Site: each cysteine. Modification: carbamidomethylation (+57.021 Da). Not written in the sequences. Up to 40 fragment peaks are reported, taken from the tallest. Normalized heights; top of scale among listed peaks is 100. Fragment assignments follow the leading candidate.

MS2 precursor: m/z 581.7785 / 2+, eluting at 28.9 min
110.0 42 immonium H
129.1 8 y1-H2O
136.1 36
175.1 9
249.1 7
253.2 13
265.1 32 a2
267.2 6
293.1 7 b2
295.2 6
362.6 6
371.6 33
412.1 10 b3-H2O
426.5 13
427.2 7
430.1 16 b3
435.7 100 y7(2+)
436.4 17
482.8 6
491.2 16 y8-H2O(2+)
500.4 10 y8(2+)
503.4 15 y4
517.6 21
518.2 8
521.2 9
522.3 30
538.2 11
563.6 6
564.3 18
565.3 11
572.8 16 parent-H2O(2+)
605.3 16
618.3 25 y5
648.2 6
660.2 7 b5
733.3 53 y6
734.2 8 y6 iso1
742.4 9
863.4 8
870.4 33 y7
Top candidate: YEHDDSIRK, probability 0.99
Modifications: none
Monoisotopic mass: 1161.5415 Da
Precursor mass error: +0.9 ppm
Explained intensity: 56%
Backbone bonds with an ion: 5 of 8
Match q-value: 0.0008
Precursor neutral mass: 1161.542 Da

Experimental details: Sample origin: Salmonella phage SPN3US. Sample details: material: cells; medium: M9CA medium with glucose. Protease for the digest: trypsin. The data come from Orbitrap Fusion Lumos. Low-resolution MS/MS; allow 0.5 m/z on fragment masses.